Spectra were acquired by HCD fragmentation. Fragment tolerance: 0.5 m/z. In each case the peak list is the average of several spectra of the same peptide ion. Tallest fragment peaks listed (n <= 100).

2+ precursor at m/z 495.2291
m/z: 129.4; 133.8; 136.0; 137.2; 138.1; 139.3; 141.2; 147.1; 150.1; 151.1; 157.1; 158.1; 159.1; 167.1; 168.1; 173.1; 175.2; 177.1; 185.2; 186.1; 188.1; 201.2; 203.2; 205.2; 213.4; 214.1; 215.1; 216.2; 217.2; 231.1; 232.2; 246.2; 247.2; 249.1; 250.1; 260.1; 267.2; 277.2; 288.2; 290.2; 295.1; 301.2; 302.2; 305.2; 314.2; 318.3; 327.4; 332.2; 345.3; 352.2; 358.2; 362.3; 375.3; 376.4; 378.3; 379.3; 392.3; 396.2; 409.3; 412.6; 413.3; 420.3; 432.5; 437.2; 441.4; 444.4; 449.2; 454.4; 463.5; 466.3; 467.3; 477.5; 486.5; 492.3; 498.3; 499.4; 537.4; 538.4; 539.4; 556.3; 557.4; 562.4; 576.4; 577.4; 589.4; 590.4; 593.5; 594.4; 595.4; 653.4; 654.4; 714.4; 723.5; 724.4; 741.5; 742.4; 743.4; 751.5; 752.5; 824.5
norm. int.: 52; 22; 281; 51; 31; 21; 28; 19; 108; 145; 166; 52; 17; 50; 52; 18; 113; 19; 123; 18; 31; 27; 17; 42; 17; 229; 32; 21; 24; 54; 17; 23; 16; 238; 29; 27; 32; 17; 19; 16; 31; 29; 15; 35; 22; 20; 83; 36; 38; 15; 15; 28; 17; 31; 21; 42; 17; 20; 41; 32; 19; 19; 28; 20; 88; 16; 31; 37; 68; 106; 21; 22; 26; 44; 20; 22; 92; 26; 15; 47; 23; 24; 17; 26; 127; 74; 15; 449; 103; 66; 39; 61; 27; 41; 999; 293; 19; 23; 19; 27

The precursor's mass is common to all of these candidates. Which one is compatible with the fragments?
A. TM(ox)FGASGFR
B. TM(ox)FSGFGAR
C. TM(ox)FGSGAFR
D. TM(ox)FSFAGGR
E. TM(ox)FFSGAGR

The answer is TM(ox)FGASGFR, option A. b and y ions with a match: 9 for A, 7 for B, 7 for C, 7 for D and 7 for E.

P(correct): 99%
Annotated peaks: {"y7": 741.5, "y6": 594.4, "y7 isotope": 742.4, "b2": 249.1, "y1-H2O": 157.1, "y1": 175.2, "y4": 466.3, "y6 isotope": 595.4, "y5": 537.4, "b2-H2O": 231.1, "y3": 379.3, "y7-NH3": 724.4, "y2-NH3": 305.2, "y7-H2O": 723.5, "y5 isotope": 538.4, "y4 isotope": 467.3, "b3": 396.2}